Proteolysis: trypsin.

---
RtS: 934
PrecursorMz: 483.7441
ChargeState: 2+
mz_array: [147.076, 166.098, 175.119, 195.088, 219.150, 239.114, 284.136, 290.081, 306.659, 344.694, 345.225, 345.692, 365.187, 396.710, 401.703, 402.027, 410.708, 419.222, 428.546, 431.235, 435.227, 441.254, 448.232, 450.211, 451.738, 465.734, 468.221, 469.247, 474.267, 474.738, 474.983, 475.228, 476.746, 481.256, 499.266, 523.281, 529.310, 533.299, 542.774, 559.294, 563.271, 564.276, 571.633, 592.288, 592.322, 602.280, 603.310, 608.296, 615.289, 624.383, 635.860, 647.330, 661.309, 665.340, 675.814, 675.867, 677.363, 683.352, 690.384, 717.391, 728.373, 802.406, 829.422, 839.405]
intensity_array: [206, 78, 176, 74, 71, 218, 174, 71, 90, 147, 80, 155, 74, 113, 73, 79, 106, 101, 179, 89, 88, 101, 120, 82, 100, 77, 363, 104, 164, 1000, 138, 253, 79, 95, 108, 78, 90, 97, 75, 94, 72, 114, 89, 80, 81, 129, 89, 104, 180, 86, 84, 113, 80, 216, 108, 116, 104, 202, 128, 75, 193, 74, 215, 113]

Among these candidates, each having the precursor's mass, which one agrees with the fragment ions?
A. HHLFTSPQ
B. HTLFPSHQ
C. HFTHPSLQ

(B)
Matches (b and y ions) = 3 for A, 10 for B and 3 for C.

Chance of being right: 0.99
Ion assignments: 474.738 precursor-H2O 2+; 468.221 y4; 475.228 precursor-NH3 2+; 239.114 b2; 665.340 b6-H2O; 829.422 y7; 147.076 y1; 683.352 b6; 728.373 y6; 615.289 y5; 284.136 y2; 499.266 b4; 410.708 b7 2+; 481.256 b4-H2O; 450.211 y4-H2O; 802.406 b7-H2O; 401.703 b7-H2O 2+